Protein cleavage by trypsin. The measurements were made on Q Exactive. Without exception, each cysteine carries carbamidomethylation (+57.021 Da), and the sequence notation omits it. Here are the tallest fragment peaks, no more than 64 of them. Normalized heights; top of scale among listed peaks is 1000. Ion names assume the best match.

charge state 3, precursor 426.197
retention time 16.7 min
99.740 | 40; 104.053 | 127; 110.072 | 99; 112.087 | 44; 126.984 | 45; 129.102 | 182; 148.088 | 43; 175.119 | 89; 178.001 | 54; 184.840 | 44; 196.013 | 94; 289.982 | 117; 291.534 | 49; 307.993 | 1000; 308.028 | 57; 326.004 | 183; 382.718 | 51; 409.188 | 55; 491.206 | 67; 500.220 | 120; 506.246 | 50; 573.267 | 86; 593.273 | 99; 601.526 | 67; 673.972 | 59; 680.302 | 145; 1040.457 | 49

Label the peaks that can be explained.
{"y1": 175.12, "y4": 506.25, "y5": 593.27, "y6": 680.30, "y7 2+": 409.19, "y10 2+": 573.27, "y9-H2O 2+": 500.22, "immonium M": 104.05, "immonium H": 110.07, "immonium R-NH3": 112.09}

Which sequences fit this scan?
MKEAHSSAMER - almost certain

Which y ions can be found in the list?
y1, y4, y5, y6, y7 and y10.

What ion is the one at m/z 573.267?
m/z 573.267 is assigned as y10 2+, that is, the last 10 residues (KEAHSSAMER), charge 2+.

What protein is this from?
Enoyl-CoA hydratase/isomerase domain-containing protein (C3747_85g224, A0A2V2WJM7, Trypanosoma cruzi), residues 508 to 518; it is shared, with other genes numbering 3.